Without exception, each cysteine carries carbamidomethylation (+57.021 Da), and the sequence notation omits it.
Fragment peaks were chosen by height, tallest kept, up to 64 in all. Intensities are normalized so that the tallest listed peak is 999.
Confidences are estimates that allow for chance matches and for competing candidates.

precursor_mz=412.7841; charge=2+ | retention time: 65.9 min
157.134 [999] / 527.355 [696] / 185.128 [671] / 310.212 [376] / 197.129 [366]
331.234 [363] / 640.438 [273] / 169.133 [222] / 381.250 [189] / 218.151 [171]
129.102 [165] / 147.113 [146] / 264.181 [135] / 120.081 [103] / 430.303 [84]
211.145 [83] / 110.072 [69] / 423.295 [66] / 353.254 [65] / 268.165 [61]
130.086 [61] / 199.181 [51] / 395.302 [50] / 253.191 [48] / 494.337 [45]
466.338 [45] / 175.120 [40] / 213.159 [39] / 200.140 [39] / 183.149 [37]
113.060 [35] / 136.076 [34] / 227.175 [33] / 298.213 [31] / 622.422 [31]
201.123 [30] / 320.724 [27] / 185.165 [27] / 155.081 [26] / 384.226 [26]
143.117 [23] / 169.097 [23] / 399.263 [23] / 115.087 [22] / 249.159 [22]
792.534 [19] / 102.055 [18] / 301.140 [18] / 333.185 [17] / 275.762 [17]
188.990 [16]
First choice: ALLPVLAK (prob. 99%)
Modified residues: none
Elemental formula: C40H73N9O9
Theoretical neutral mass: 823.5531 Da
Precursor mass error: +0.6 ppm
Bonds covered: 6 of 7
From protein: Pentatricopeptide repeat-containing protein 1, mitochondrial (PTCD1, O75127)
Location: 541-548
Observed mass: 823.554 Da
Fragment ions:
157.134 [999] [a2] / 527.355 [696] [y5] / 185.128 [671] [b2] / 310.212 [376] [int LPV] / 197.129 [366] [int PV]
331.234 [363] [y3] / 640.438 [273] [y6] / 169.133 [222] [int PV-28] / 381.250 [189] [int PVLA] / 218.151 [171] [y2]
129.102 [165] [y1-18] / 147.113 [146] [y1] / 264.181 [135] [y5^2+] / 120.081 [103] [none] / 430.303 [84] [y4]
211.145 [83] [int LP] / 110.072 [69] [none] / 423.295 [66] [int LLPV] / 353.254 [65] [none] / 268.165 [61] [none]
130.086 [61] [y1-17] / 199.181 [51] [int LL-28] / 395.302 [50] [none] / 253.191 [48] [none] / 494.337 [45] [b5]
466.338 [45] [a5] / 175.120 [40] [none] / 213.159 [39] [int VL] / 200.140 [39] [y2-18] / 183.149 [37] [int LP-28]
113.060 [35] [none] / 136.076 [34] [none] / 227.175 [33] [int LL] / 298.213 [31] [b3] / 622.422 [31] [none]
201.123 [30] [y2-17] / 320.724 [27] [y6^2+] / 185.165 [27] [int VL-28] / 155.081 [26] [none] / 384.226 [26] [none]
143.117 [23] [none] / 169.097 [23] [none] / 399.263 [23] [none] / 115.087 [22] [none] / 249.159 [22] [none]
792.534 [19] [none] / 102.055 [18] [none] / 301.140 [18] [none] / 333.185 [17] [none] / 275.762 [17] [none]
188.990 [16] [none]

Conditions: Taxon: Homo sapiens. Experimental condition: strain: VCaP; material: prostate cancer cell line. The proteins underwent trypsin digestion. The measurements used Q Exactive Plus as the mass spectrometer and HCD for fragmentation.